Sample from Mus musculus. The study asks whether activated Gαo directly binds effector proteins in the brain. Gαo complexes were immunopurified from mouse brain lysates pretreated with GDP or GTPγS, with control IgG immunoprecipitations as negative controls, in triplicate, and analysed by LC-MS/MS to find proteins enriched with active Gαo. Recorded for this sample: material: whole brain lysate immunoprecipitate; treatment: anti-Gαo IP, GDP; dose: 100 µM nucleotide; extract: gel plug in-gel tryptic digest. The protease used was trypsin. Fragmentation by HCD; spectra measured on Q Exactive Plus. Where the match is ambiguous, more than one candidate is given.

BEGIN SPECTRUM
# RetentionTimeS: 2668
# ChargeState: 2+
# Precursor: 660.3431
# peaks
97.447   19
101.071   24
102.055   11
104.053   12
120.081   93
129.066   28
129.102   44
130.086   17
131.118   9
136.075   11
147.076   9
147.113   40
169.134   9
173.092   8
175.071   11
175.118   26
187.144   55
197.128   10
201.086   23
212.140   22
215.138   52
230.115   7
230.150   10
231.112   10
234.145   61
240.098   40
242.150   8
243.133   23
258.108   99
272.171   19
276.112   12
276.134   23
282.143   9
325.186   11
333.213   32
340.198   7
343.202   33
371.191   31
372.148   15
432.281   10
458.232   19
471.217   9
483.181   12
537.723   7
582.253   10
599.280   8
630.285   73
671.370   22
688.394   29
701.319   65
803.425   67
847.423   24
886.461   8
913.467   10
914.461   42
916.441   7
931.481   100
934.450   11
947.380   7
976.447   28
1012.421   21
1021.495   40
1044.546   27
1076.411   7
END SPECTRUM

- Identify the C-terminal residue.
  K = lysine.

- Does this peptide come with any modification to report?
  None to report.

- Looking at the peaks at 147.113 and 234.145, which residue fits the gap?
  The gap equals 87.032 and corresponds to serine (S), which has a residue mass of 87.032.

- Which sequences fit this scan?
  SSTIQDQQVVSK
Chance of being right: 0.99

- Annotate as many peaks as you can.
  y8 931.48, b3-H2O 258.11, y7 803.43, y2 234.15, y1-H2O 129.10, y8-NH3 914.46, y1 147.11, y3 333.21, b4-H2O 371.19, y6 688.39, imm. Q 101.07, y6-NH3 671.37, y1-NH3 130.09, internal QDQ 372.15, b2 175.07, y8-H2O 913.47, y4 432.28, internal DQQV 471.22, a2 147.08

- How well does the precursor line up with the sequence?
  Since the calculated m/z is 660.3437, the error works out to -0.9 ppm.

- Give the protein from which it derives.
  Actin-binding protein WASF3 (Wasf3, Q8VHI6), residues 103 to 114.